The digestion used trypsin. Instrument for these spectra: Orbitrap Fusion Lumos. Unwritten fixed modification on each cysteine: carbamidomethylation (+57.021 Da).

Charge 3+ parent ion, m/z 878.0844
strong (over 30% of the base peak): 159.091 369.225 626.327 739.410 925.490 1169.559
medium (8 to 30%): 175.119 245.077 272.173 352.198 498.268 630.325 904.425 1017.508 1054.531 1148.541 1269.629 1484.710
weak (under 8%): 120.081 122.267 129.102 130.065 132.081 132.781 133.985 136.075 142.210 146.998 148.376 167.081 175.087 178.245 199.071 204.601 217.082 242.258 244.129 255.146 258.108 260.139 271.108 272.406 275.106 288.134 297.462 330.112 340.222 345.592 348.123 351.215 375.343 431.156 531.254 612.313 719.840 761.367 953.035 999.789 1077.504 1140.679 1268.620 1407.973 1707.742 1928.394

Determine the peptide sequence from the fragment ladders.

A neutral mass of 2631.231 Da follows from the precursor at m/z 878.0844 with charge 3+.

y ions: C-terminus first, starting mass water plus a proton (19.018):
y1 175.119: +156.101 = R
y2 272.173: +97.054 = P
y3 369.225: +97.052 = P
y4 498.268: +129.043 = E
y5 626.327: +128.059 = Q
y6 739.410: +113.083 = L/I
y7 925.490: +186.080 = W
y8 1054.531: +129.041 = E
y9 1169.559: +115.028 = D
y10 1268.620: +99.061 = V
y12 1484.710: +216.090 = perhaps D + T, or E + S (order unknown)
Subtract the last y ion from the whole peptide (MH+): 1147.53 = a gap, not read here

The b series goes from the N-terminus, and its starting value is a proton (1.007):
b2 288.134: +287.127 = perhaps M + R, or T + W (order unknown)
b4 531.254: +243.120 = perhaps D + K, or G + W, or R + S (order unknown)
b5 630.325: +99.071 = V
b6 761.367: +131.042 = M
b7 904.425: +143.058 = E(+14.02)
b8 1017.508: +113.083 = L/I
b9 1148.541: +131.033 = M

These steps get as far as [gap 287.127][gap 243.120]VME[+14.0157]LM[gap 216.090]VDEWLQEPPR, leaving the gaps open. Mass does not tell L from I, so L stands for either.

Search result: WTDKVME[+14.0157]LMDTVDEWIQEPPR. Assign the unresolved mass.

287.127 = WT (calculated 287.127)
243.120 = DK (calculated 243.122)
216.090 = DT (calculated 216.075)
Its calculated mass is 2631.235 Da, and the precursor gives 2631.231.

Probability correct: 90%
Ions assigned:
| m/z | ion |
|---|---|
| 159.09 | imm W |
| 175.12 | y1 |
| 199.07 | int TD-H2O |
| 217.08 | int TD |
| 244.13 | int DK |
| 245.08 | int DE |
| 255.15 | y2-NH3 |
| 258.11 | int QE |
| 260.14 | a2 |
| 272.17 | y2 |
| 275.11 | int ME[+14.0157] |
| 288.13 | b2 |
| 330.11 | int MDT-H2O |
| 348.12 | int MDT |
| 351.22 | y3-H2O |
| 352.20 | y3-NH3 |
| 369.23 | y3 |
| 431.16 | int DEW |
| 498.27 | y4 |
| 531.25 | b4 |
| 612.31 | b5-H2O |
| 626.33 | y5 |
| 630.33 | b5 |
| 739.41 | y6 |
| 761.37 | b6 |
| 904.43 | b7 |
| 925.49 | y7 |
| 1017.51 | b8 |
| 1054.53 | y8 |
| 1148.54 | b9 |
| 1169.56 | y9 |
| 1268.62 | y10 |
| 1269.63 | y10 13C |
| 1484.71 | y12 |